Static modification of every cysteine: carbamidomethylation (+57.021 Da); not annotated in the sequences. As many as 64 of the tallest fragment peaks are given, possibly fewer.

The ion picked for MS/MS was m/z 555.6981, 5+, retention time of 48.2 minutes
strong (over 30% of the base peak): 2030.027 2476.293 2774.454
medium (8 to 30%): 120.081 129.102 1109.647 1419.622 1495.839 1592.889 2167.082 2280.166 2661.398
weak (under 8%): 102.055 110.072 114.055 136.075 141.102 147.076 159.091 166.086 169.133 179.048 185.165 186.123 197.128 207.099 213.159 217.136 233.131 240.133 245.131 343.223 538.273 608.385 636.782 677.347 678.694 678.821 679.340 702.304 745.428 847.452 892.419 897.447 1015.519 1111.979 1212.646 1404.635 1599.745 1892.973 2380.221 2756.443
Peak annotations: imm. E at 102.055, imm. H at 110.072, b1 at 114.055, imm. F at 120.081, imm. W at 159.091, int(PV-CO) at 169.133, int(VL-CO) at 185.165, int(GK) at 186.123, int(PV) at 197.128, int(VL) at 213.159, y16+++ at 677.347, b7 at 745.428, y16++ at 1015.519, y15 at 1892.973, y16 at 2030.027, y17 at 2167.082, y18 at 2280.166, y20 at 2476.293, y22 at 2661.398, p at 2774.454
Likeliest peptide: [Acetyl]-AGKPVLHHFNARGRMECIRWLLA - 0.90
PTMs: acetylation on the N-terminus
Chemical formula: C124H196N40O29S2
Precursor error: +0.3 ppm
Intensity explained: 70%
Bonds covered: 6 of 22
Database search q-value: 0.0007
Residues whose order the peaks leave open: G2-K3, P4-V5, F9-A23

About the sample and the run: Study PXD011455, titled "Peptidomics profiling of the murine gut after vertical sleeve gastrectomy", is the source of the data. The sample was sourced from Mus musculus. The study asks whether raised plasma GLP-1 and PYY after bariatric surgery come from changes in gut hormone production. Peptides were profiled in stomach, intestinal regions and pancreas of mice after vertical sleeve gastrectomy or sham surgery. Conditions of this sample: extract: 80% acetonitrile supernatant, HLB solid phase extraction, reduced and alkylated peptides. Was there a digestion step? No, the peptides were measured without protease treatment. Run on Q Exactive.